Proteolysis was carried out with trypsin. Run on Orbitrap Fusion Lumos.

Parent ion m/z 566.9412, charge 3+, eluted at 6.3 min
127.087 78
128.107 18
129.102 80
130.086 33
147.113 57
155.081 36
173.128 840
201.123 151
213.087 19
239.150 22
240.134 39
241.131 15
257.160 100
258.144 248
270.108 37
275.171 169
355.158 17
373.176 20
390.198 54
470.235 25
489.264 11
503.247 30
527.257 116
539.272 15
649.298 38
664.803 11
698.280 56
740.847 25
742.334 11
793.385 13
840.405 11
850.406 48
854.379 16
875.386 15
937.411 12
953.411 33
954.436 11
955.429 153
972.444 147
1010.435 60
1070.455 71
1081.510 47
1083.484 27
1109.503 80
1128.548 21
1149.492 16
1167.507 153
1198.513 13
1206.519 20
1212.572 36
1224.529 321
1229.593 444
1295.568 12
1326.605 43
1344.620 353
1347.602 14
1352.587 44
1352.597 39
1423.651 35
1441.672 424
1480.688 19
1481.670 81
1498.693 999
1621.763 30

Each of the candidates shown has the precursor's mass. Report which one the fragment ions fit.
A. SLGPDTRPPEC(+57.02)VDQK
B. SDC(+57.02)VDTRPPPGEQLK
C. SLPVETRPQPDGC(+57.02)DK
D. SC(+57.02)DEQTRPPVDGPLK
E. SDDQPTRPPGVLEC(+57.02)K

It's A: SLGPDTRPPEC(+57.02)VDQK.

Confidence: 99%
Annotation: 127.087 = int GP-CO | 129.102 = y1-H2O | 130.086 = y1-NH3 | 147.113 = y1 | 155.081 = int GP | 173.128 = a2 | 201.123 = b2 | 213.087 = int PD | 240.134 = b3-H2O | 257.160 = y2-H2O | 258.144 = b3 | 270.108 = int GPD | 275.171 = y2 | 390.198 = y3 | 470.235 = int PDTR | 489.264 = y4 | 649.298 = y5 | 698.280 = int PPEC(+57.02)VD | 740.847 = y13-H2O^2 | 875.386 = y7 | 954.436 = y8-H2O | 972.444 = y8 | 1128.548 = y9 | 1212.572 = y10-NH3 | 1229.593 = y10 | 1326.605 = y11-H2O | 1344.620 = y11 | 1423.651 = y12-H2O | 1441.672 = y12 | 1480.688 = y13-H2O | 1481.670 = y13-NH3 | 1498.693 = y13